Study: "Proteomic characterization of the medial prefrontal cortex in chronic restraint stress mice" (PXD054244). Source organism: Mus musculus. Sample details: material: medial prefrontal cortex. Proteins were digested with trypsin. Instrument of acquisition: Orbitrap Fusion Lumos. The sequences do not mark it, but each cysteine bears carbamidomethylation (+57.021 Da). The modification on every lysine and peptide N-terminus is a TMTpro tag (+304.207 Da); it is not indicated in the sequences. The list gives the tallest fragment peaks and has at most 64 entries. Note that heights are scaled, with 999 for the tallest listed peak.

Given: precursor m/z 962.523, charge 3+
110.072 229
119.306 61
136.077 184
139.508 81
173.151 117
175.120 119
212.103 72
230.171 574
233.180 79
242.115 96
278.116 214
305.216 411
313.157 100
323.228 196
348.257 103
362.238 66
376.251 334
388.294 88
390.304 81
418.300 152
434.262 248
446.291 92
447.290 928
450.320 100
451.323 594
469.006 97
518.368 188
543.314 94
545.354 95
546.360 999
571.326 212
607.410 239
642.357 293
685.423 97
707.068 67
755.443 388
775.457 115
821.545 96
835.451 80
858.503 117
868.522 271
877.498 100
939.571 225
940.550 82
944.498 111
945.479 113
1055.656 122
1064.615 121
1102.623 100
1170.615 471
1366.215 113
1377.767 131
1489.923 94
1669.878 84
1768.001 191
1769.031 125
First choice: AAVPSGASTGIYEALELRDNDK (fairly high)
Modified residues: only the fixed ones; Formula: C113[13C]14H207N29[15N]4O42; Calculated mass: 2884.5427 Da; Matched intensity: 44%; Bond coverage: 8 of 21; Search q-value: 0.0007; Precursor neutral mass: 2884.547 Da; Order taken from the database: P4-A7, S8-I11, Y12-E13, A14-E16, L17-D21
What each peak is: y1 451.323; y6 1064.615; y9 1377.767; y11 1669.878; y11 2+ 835.451; y19 2+ 1170.615; b1 376.251; b2 447.290; b3 546.360; b7 858.503; a1 348.257; a3 518.368; internal-PSG 242.115; imm(Y) 136.077; whole tag 305.216
Further peaks fit a co-eluting peptide: EHALLAYTLGVK/2 at m/z 962.09, with y3 607.410; b3 642.357; b4 755.443; y5 821.545; b5 868.522; b7 1102.623